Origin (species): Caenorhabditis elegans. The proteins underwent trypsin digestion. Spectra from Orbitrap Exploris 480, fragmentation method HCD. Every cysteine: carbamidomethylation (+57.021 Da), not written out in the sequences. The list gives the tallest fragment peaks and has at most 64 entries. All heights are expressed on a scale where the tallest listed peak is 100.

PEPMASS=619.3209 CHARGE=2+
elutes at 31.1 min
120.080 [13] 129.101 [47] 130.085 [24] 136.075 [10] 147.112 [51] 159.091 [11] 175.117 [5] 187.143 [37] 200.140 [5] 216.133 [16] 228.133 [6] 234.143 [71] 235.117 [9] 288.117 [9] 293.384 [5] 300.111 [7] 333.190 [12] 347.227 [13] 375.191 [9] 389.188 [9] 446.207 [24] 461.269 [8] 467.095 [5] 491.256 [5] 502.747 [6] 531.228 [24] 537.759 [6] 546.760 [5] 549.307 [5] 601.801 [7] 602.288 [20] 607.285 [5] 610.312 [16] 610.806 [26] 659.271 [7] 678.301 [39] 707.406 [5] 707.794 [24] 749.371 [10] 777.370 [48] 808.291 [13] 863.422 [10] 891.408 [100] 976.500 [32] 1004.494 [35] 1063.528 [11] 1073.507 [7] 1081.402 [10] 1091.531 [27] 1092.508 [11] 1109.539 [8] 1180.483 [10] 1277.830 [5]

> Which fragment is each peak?
891.408  b7
234.143  y2
147.112  y1
777.370  b6
129.101  y1-18
678.301  b5
1004.494  b8
976.500  a8
1091.531  b9
610.806  precursor-17^2
130.085  y1-17
446.207  b7^2
531.228  b4
610.312  precursor-18^2
216.133  y2-18
347.227  y3
120.080  F immonium
1063.528  a9
749.371  a6
389.188  b6^2
461.269  y4
1073.507  b9-18
300.111  b2-17
537.759  b9-17^2
502.747  b8^2
228.133  internal NL
200.140  internal NL-28
707.406  y6

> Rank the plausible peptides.
CRVDFVNLSK - very high

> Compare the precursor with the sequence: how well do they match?
The error is -1.0 ppm relative to the theoretical m/z of 619.3215.

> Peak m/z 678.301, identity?
Peak m/z 678.301 -> b5: the first 5 residues (CRVDF), charge 1+.

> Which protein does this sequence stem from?
K Homology domain-containing protein (imph-1, K8FE02), residues 342 to 351.